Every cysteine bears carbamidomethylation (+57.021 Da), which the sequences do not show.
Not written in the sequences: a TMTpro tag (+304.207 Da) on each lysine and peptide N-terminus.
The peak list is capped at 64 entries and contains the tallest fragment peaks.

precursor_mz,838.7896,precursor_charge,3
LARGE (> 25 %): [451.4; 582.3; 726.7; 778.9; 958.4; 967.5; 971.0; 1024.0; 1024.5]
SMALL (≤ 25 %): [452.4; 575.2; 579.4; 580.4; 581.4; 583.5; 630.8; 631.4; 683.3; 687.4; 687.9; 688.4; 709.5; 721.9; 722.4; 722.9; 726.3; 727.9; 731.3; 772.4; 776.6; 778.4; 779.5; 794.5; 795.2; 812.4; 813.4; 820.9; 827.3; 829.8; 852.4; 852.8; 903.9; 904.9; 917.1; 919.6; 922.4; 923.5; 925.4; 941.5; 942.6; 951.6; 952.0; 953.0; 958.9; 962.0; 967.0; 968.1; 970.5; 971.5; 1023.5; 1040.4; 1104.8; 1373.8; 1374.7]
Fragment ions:
| m/z | ion |
|---|---|
| 451.4 | y1 |
| 452.4 | y1+i |
| 582.3 | y2 |
| 583.5 | y2+i |
| 630.8 | b8^2 |
| 683.3 | y3 |
| 687.4 | b9^2 |
| 731.3 | b10^2 |
| 776.6 | b4 |
| 812.4 | y4 |
| 813.4 | y4+i |
| 923.5 | y5-H2O |
| 941.5 | y5 |
| 942.6 | y5+i |
| 958.4 | b14-H2O^2 |
| 967.5 | b14^2 |
| 1373.8 | b9 |
Call: TQEIQENLLSLEETMK [99%]
Mods: only the fixed ones | Elemental formula: C96[13C]14H186N22[15N]4O37S | Calculated mass: 2513.3544 Da | Mass error: -3.0 ppm | Share of listed intensity explained: 36% | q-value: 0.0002 | Order taken from the database: T1-I4, Q5-L8

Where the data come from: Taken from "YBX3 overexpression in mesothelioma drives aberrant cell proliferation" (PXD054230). The sample was obtained from Homo sapiens. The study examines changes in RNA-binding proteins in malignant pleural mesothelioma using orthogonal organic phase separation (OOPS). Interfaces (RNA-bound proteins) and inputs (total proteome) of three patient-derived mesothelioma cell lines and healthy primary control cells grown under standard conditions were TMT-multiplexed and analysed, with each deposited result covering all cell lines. Sample conditions: material: cultured cells; mixed conditions: mesothelioma patient-derived cell lines 7T, 8T, 13T and healthy primary control cells. Protease: trypsin. MS/MS on Orbitrap Fusion Lumos, fragmentation by CID. MS2 resolution: low (0.5 m/z tolerance).